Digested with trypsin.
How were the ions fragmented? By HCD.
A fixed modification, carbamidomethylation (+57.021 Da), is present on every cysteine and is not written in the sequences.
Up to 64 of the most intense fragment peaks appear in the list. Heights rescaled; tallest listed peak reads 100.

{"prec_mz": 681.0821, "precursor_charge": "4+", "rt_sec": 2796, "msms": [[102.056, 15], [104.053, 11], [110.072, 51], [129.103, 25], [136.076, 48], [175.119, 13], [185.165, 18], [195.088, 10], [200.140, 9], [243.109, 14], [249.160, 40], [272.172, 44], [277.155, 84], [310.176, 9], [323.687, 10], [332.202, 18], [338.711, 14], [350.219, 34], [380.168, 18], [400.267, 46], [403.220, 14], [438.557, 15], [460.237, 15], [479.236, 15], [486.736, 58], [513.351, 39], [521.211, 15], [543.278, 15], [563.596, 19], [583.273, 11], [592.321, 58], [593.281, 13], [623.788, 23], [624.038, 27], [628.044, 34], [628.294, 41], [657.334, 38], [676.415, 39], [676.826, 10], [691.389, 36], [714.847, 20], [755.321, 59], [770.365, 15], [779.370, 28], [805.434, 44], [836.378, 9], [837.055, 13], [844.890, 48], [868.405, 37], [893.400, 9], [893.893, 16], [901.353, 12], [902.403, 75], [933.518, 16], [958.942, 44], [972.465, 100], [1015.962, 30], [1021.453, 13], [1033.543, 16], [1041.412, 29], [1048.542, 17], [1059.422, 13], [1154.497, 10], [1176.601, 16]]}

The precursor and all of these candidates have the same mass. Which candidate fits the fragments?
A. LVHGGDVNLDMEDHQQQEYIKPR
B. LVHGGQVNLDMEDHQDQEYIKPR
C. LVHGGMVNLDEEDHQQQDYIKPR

Option B, LVHGGQVNLDMEDHQDQEYIKPR. How many b and y ions does each candidate match? 10 for A, 24 for B and 8 for C.

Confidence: 99%
Peak identities: y1 (175.119), y2 (272.172), y3 (400.267), y4 (513.351), y5 (676.415), y5 2+ (338.711), y7 (933.518), y8 (1048.542), y9 (1176.601), y10 2+ (657.334), y10 3+ (438.557), y11 2+ (714.847), y12 2+ (779.370), y13 2+ (844.890), y13 3+ (563.596), y14 2+ (902.403), y16 2+ (1015.962), y21 3+ (837.055), y21 4+ (628.044), b3 (350.219), b6 (592.321), b7 (691.389), b8 (805.434), b8 2+ (403.220), b10 (1033.543), y12-H2O 2+ (770.365), y13-NH3 2+ (836.378), y14-H2O 2+ (893.400), y14-NH3 2+ (893.893), a2 (185.165), p-NH3 4+ (676.826), HG internal (195.088), GGQ internal (243.109), YI-CO internal (249.160), YI internal (277.155), HGGQ internal (380.168), immonium E (102.056), immonium M (104.053), immonium H (110.072), immonium Y (136.076), y21 4+ isotope (628.294)